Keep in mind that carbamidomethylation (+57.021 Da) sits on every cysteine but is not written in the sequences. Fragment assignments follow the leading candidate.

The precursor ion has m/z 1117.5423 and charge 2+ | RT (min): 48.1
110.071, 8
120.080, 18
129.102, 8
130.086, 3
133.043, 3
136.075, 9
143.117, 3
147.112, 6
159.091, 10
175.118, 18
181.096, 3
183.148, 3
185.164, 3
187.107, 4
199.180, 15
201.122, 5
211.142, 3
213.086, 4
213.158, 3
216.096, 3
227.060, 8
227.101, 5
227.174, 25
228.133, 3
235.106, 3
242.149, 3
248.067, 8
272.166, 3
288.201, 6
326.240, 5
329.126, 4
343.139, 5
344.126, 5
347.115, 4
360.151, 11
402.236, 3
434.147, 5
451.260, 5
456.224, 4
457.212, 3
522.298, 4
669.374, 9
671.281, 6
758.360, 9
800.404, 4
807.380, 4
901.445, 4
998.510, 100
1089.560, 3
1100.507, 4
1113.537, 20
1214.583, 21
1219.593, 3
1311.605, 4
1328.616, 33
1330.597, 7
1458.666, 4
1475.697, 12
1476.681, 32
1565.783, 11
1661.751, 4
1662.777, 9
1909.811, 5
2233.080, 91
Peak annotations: 175.118: y1 +R | 288.201: y2 +L | 451.260: y3 +Y | 522.298: y4 +A | 669.374: y5 +F | 800.404: y6 +M | 901.445: y7 +T | 998.510: y8 +P | 1113.537: y9 +D | 1214.583: y10 +T | 1328.616: y11 +N | 1475.697: y12 +F | 1661.751: y13 +W | 227.174: b2 +LL | 326.240: b3 +V | 1311.605: y11-NH3 | 1458.666: y12-NH3 | 199.180: a2 | 185.164: internal-LV-CO | 187.107: internal-VS | 213.086: internal-DP | 213.158: internal-LV | 216.096: internal-NT | 235.106: internal-AY | 248.067: internal-SC | 347.115: internal-CW | 434.147: internal-SCW | 120.080: immonium F | 133.043: immonium C(cam) | 136.075: immonium Y | 159.091: immonium W
Rank 1: LLVSCWFNTDPTMFAYLR (prob. 0.99)
Chemical formula: C104H152N24O27S2
Theoretical neutral mass: 2233.0700 Da
Backbone bonds with an ion: 15 of 17
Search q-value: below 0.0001
Taxon: Mus musculus
Order taken from the database: S4-C5

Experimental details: Taxonomy: Mus musculus. Sample details: strain: Hepa 1-6 syngeneic tumor; material: tumor tissue, formalin-fixed paraffin-embedded. Protease for the digest: trypsin. Instrument: Orbitrap Exploris 480.